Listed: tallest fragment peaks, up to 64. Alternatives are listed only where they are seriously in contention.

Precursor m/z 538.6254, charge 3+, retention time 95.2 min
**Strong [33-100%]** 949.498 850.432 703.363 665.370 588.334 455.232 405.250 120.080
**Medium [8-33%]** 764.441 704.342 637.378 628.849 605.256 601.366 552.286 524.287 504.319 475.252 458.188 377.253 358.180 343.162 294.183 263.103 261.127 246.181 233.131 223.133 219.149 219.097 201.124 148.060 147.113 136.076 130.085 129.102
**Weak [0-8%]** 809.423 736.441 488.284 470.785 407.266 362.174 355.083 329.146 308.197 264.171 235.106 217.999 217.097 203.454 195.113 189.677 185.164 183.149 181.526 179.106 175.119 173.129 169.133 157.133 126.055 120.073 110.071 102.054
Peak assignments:
immonium F 120.080
y1-H2O 129.102
y1-NH3 130.085
y1 147.113
internal PP 195.113
a2 233.131
internal FD-CO 235.106
y2 246.181
b2 261.127
internal FD 263.103
b3-CH4SO 294.183
internal LPP 308.197
internal NDV 329.146
internal DLN 343.162
b3 358.180
internal VFD 362.174
internal LPPP 405.250
internal PPIV 407.266
b4 455.232
internal DLND 458.188
y4 475.252
b5-CH4SO 488.284
internal PPPIV 504.319
a5 524.287
b5 552.286
y5 588.334
y11++ 628.849
a6 637.378
b6 665.370
y6 703.363
a7 736.441
b7 764.441
y7 850.432
y8 949.498
Best hit: M[Oxidation]LPPPIVFDLNDVK (firm, 99%)
Formula: C75H120N16O21S
Error: +0.6 ppm
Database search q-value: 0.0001
Species: Pisum sativum
Stretches of unproven order: M1-L2, N11-D12

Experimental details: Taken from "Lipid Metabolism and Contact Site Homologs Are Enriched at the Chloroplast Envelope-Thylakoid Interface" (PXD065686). The sample under study is from Lathyrus oleraceus. The sample: material: chloroplast membrane fraction; extract: sucrose gradient membrane fraction, in-gel tryptic digest. Proteolytic enzyme: trypsin. Mass spectrometer: Orbitrap Eclipse.